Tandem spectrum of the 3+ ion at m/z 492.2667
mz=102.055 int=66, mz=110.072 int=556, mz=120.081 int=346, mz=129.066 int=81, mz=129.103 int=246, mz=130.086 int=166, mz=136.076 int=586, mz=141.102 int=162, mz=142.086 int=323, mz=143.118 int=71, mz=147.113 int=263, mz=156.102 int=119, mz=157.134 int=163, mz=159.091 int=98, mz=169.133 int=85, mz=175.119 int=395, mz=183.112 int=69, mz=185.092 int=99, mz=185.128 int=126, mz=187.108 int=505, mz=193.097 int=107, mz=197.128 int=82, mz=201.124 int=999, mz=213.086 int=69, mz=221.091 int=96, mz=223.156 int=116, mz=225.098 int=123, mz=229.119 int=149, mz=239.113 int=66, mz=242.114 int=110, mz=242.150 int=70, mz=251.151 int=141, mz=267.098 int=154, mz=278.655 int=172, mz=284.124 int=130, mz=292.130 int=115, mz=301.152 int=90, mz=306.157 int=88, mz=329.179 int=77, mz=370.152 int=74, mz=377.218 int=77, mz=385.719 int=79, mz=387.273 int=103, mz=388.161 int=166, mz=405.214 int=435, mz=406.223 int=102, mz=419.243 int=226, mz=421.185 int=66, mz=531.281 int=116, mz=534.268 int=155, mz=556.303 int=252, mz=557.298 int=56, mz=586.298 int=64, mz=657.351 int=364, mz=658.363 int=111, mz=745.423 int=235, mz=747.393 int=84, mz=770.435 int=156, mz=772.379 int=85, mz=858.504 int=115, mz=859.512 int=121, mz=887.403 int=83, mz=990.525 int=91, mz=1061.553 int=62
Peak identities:
| m/z | ion |
|---|---|
| 110.072 | imm(H) |
| 136.076 | imm(Y) |
| 175.119 | y1 |
| 242.150 | int. IAG |
| 278.655 | y4++ |
| 284.124 | b2-NH3 |
| 292.130 | int. AGY |
| 301.152 | b2 |
| 306.157 | y2 |
| 329.179 | y5++ |
| 385.719 | y6++ |
| 405.214 | int. IAGY |
| 419.243 | y3 |
| 531.281 | y9++ |
| 556.303 | y4 |
| 657.351 | y5 |
| 770.435 | y6 |
| 990.525 | y8 |
| 1061.553 | y9 |
Proposed peptide: NK(+58.01)IAGYITHLMR [medium, 75%]

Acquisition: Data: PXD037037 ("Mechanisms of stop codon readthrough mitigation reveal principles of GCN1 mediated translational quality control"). The study's record names Caenorhabditis elegans and Homo sapiens. The proteins had been digested by trypsin. Instrument used: Q Exactive HF. Fragmentation used: HCD.